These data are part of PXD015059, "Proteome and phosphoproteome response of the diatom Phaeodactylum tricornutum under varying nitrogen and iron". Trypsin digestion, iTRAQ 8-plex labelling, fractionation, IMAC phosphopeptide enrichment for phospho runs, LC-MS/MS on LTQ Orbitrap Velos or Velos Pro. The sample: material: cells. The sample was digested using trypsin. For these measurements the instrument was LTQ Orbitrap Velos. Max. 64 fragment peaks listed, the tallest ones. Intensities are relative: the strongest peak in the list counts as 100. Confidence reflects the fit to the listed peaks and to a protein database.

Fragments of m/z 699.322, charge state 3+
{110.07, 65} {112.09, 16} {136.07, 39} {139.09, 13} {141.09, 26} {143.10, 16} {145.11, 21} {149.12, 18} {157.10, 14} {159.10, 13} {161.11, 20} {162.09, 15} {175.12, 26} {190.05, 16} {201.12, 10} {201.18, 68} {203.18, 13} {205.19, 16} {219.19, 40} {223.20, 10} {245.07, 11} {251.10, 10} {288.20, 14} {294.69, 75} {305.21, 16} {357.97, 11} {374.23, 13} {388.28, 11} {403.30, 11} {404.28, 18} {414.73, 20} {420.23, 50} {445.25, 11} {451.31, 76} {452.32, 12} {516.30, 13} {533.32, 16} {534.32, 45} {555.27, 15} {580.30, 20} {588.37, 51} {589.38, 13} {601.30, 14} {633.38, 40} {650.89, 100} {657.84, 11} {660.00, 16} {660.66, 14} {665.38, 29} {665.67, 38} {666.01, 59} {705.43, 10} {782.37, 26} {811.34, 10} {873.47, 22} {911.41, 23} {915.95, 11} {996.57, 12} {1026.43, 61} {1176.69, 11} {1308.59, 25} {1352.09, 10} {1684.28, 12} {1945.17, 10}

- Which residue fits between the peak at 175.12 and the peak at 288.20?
  The observed gap, 113.08, agrees with the residue mass of leucine or isoleucine (L/I), 113.08.

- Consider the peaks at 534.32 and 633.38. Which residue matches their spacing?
  The gap is 99.06, which matches valine (V), residue mass 99.07.

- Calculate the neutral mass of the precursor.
  Computed: 2094.944 Da. Method: (m/z − 1.00728) × 3.

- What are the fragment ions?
  y_1+ (175.12); y_2+ (288.20); y_4+ (580.30); y_6+ (782.37); y_7+ (911.41); y_8+ (1026.43); b_3+ (534.32); b_4+ (633.38); b_3-H2O+ (516.30); b_7-H3PO4+ (873.47); imm(R-NH3) (112.09); imm(Y) (136.07); intact tag (305.21)

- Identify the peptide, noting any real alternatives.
  [iTRAQ8plex]-ASAVGS[Phospho]NVDESDYEIR
Probability: 0.99
Competing matches: none found

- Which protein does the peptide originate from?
  Amino acid transporter transmembrane domain-containing protein (PHATRDRAFT_40517, B7GBR5), residues 55 to 70.

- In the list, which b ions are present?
  b3 and b4.

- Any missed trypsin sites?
  Missed cleavages: none.